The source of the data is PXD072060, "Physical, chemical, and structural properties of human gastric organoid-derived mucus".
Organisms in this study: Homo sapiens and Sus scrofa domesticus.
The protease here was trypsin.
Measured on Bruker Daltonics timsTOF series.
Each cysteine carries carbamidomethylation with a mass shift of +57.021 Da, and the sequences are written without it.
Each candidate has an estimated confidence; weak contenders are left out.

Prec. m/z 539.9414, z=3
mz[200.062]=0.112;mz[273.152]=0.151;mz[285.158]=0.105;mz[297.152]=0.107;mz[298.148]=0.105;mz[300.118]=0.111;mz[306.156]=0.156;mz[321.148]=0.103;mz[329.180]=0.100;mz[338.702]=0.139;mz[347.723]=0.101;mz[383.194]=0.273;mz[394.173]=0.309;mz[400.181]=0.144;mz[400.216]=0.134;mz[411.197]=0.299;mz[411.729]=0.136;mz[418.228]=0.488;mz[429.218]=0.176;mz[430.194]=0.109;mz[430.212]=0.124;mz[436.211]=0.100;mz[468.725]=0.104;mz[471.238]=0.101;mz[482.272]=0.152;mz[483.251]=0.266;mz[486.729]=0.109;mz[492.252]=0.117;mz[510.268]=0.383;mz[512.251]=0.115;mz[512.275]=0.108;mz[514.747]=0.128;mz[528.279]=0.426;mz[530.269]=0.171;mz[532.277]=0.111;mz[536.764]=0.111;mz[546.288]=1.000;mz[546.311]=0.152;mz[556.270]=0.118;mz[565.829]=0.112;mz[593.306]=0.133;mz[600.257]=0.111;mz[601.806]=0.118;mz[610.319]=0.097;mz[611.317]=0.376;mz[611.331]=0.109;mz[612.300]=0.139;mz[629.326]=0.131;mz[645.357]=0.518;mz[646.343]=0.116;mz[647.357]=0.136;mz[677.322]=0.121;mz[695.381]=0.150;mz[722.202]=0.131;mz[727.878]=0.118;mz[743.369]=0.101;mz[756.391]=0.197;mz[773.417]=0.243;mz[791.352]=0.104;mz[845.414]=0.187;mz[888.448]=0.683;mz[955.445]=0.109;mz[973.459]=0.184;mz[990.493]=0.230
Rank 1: QVGSGVTTDQVQAEAK (0.99)
PTMs: none
Formula: C66H112N20O27
Calculated mass: 1616.8006 Da
Precursor mass error: +1.1 ppm
Share of listed intensity explained: 50%
Backbone bonds with an ion: 8 of 15
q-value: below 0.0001
Peak annotations:
| m/z | ion |
|---|---|
| 546.288 | y5 |
| 888.448 | y8 |
| 645.357 | y6 |
| 418.228 | y4 |
| 528.279 | b6 |
| 510.268 | b6-18 |
| 611.317 | b7-18 |
| 411.197 | b5-18 |
| 773.417 | y7 |
| 756.391 | y7-17 |
| 973.459 | b10 |
| 400.181 | int(QAEA) |
| 612.300 | b7-17 |
| 400.216 | y4-18 |
| 629.326 | b7 |
| 536.764 | y10-18^2+ |
| 486.729 | y9-17^2+ |
| 955.445 | b10-18 |
| 285.158 | b3 |
| 329.180 | y3-18 |
| 436.211 | y8-17^2+ |